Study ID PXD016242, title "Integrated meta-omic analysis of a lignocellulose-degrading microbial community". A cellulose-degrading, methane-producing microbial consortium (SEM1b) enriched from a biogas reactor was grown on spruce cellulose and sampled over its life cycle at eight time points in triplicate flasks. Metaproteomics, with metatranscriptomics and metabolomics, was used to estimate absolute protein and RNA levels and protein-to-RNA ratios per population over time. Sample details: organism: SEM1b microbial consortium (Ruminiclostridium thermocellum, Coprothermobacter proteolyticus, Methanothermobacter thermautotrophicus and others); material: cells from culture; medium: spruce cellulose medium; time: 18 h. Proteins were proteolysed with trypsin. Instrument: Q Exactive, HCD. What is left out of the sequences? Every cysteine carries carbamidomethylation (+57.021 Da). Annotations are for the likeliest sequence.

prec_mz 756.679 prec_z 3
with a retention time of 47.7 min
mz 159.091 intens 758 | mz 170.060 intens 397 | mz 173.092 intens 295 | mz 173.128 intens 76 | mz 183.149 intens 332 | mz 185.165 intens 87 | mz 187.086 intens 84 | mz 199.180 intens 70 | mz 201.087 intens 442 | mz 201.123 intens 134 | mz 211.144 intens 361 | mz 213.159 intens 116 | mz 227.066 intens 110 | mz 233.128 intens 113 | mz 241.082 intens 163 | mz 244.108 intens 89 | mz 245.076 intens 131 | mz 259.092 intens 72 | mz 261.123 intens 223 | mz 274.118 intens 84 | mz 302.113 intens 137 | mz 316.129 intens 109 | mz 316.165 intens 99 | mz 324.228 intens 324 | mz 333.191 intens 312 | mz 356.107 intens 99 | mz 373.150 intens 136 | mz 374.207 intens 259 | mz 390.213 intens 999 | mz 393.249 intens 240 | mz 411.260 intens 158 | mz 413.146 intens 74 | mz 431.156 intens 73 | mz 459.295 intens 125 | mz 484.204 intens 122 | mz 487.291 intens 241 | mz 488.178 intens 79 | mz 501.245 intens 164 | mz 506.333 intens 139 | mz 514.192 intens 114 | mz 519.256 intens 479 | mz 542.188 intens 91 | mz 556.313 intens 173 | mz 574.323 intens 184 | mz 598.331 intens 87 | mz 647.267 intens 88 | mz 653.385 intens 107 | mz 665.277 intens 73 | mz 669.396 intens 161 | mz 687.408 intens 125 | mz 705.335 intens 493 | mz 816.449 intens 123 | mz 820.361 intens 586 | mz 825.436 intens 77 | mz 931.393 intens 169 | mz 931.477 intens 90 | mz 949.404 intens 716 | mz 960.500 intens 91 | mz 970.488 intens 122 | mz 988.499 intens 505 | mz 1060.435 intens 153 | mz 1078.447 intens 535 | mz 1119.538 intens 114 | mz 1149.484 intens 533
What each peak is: y(2)+ +WK at 333.191, y(3)+ +G at 390.213, y(4)+ +E at 519.256, y(5)+ +W at 705.335, y(6)+ +D at 820.361, y(7)+ +E at 949.404, y(8)+ +E at 1078.447, y(9)+ +A at 1149.484, b(2)+ +YP at 261.123, b(3)+ +I at 374.207, b(4)+ +I at 487.291, b(5)+ +S at 574.323, b(6)+ +I at 687.408, b(7)+ +E at 816.449, b(8)+ +D at 931.477, b(9)+ +G at 988.499, b(10)+ +M at 1119.538, y(2)-NH3+ at 316.165, y(4)-H2O+ at 501.245, y(7)-H2O+ at 931.393, y(8)-H2O+ at 1060.435, b(5)-H2O+ at 556.313, b(6)-H2O+ at 669.396, b(9)-H2O+ at 970.488, a(2)+ at 233.128, a(4)+ at 459.295, a(9)+ at 960.500, internal-AE-CO at 173.092, internal-IS-CO at 173.128, internal-PI-CO at 183.149, internal-AE at 201.087, internal-IS at 201.123, internal-PI at 211.144, internal-ED-H2O at 227.066, internal-EE-H2O at 241.082, internal-GW at 244.108, internal-ED at 245.076, internal-EE at 259.092, internal-DW-CO at 274.118, internal-DW at 302.113, internal-WE at 316.129, internal-PII at 324.228, internal-WEG at 373.150, internal-PIIS at 411.260, internal-EDW-H2O at 413.146, internal-EDW at 431.156, internal-DWEG at 488.178, internal-PIISIE at 653.385, immonium W at 159.091
Plausible peptides:
- YPIISIEDGMAEEDWEGWK 0.98
Modifications: none | Molecular formula: C103H146N22O34S | Explained intensity: 87% | Cleavages seen: 16 of 18 | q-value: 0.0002 | Organism: Tepidanaerobacter acetatoxydans | Order taken from the database: Y1-P2, W18-K19